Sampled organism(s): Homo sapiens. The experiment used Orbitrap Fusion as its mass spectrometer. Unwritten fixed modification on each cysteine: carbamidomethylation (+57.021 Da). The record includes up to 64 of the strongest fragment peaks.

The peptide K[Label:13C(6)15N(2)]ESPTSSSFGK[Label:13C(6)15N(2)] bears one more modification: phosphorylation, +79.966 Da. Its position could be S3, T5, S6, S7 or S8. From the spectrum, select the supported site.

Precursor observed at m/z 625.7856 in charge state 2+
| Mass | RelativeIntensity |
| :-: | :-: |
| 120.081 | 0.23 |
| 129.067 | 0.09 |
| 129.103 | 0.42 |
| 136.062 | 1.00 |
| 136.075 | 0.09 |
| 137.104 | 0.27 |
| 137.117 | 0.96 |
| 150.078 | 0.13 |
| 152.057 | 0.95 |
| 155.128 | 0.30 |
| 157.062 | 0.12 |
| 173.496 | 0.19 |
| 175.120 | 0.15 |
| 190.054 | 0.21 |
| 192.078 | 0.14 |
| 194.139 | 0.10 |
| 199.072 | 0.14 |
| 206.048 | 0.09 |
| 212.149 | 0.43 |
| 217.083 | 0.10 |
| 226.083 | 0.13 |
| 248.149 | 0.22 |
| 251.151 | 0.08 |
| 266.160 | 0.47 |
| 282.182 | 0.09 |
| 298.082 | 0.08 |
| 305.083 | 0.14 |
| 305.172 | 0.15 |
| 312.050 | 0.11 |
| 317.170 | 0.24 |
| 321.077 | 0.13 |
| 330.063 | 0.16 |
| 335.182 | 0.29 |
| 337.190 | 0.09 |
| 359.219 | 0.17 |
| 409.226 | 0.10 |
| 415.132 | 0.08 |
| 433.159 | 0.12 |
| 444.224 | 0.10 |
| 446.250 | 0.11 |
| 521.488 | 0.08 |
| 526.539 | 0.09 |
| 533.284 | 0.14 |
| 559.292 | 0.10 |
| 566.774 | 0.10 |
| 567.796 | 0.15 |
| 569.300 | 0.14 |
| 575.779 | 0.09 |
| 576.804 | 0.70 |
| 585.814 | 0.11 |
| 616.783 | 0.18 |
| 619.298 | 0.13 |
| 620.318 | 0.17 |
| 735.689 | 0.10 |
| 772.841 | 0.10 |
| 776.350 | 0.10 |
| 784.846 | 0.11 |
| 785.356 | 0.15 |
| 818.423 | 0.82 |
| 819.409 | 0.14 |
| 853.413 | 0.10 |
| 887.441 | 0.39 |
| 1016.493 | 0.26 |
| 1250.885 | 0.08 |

Agreement with b3 at 433.159 and y8 at 818.423 is found for S3 but not for T5. b3 at 433.159 and y8 at 818.423 can be explained by S3 but not by S6. Supporting ion data: b3 at 433.159 and y8 at 818.423. Fit: S3, not S7. Site: S3. Peptide: K[Label:13C(6)15N(2)]ES[Phospho]PTSSSFGK[Label:13C(6)15N(2)].

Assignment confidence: confident
Peak assignments: 120.081 -> imm F; 137.117 -> y1-H2O; 155.128 -> y1; 194.139 -> y2-H2O; 212.149 -> y2; 248.149 -> b2-H2O; 266.160 -> b2; 335.182 -> b3-H3PO4; 359.219 -> y3; 433.159 -> b3; 444.224 -> y9-H3PO4(2+); 446.250 -> y4; 533.284 -> y5; 576.804 -> prec-H3PO4(2+); 616.783 -> prec-H2O(2+); 620.318 -> y6; 818.423 -> y8; 887.441 -> y9-H3PO4